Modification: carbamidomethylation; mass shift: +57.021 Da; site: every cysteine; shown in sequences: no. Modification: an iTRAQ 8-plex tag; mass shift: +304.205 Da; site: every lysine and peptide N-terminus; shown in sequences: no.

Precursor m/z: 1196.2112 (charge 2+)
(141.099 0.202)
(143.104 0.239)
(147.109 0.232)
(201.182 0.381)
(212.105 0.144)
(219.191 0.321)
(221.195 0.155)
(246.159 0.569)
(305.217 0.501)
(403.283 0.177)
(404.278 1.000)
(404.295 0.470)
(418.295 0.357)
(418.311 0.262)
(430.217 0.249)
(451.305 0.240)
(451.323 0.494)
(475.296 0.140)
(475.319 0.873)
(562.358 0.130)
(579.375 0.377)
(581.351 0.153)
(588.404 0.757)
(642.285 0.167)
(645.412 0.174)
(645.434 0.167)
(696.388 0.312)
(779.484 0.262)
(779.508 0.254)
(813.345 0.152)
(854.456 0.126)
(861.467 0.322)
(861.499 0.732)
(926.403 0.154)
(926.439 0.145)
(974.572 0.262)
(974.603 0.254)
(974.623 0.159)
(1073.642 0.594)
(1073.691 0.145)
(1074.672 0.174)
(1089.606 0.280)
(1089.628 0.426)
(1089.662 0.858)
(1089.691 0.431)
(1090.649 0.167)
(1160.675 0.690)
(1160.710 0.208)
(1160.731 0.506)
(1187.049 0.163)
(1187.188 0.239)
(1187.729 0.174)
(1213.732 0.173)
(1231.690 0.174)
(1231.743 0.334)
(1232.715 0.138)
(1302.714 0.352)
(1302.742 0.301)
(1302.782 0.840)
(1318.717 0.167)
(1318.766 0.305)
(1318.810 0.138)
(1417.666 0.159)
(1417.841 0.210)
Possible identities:
1. VALGTDIVSAAPNVSLQK	confident
Formula: C92[13C]14H183N27[15N]2O32; Precursor mass error: +3.5 ppm; Matched intensity: 46%; Bonds covered: 13 of 17; Precursor neutral mass: 2390.408 Da; Residues the ladder does not order: T5-D6, P12-V14, S15-L16
What each peak is: 212.105 int(PN), 404.278 b1, 451.323 y1, 475.319 b2, 562.358 y2-NH3, 579.375 y2, 588.404 b3, 645.434 b4, 779.484 y4, 861.499 b6, 974.572 b7, 974.603 y6-H2O, 1073.642 b8, 1089.662 y7, 1160.675 b9, 1160.710 y8, 1187.188 precursor-H2O^2+, 1213.732 b10-H2O, 1231.743 b10, 1302.742 b11, 1318.766 y10, 1417.841 y11

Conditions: Source organism: Arachis hypogaea. Conditions of this sample: run type: fraction series; material: shell; extract: high-pH reversed-phase peptide fraction; itraq channels: mixed treatment conditions. The proteins were cleaved with trypsin. MS/MS acquired on TripleTOF 5600.